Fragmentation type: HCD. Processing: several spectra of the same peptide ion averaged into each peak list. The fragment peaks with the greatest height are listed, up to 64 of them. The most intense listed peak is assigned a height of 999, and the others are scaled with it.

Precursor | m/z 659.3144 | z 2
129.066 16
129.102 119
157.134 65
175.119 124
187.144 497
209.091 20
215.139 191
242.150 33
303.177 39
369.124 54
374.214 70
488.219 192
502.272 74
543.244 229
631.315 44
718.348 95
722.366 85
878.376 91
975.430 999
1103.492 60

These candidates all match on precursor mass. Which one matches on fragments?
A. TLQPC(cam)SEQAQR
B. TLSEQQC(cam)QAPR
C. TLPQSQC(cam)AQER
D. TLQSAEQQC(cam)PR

A. Compare the matched b and y ions: 11 for A, 5 for B, 4 for C and 5 for D.

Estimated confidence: very high
What each peak is: y1 175.119, y2 303.177, y3 374.214, y4 502.272, y5 631.315, y6 718.348, y7 878.376, y8 975.430, y8²⁺ 488.219, y9 1103.492, b2 215.139, y9-H2O²⁺ 543.244, a2 187.144, internal LQ 242.150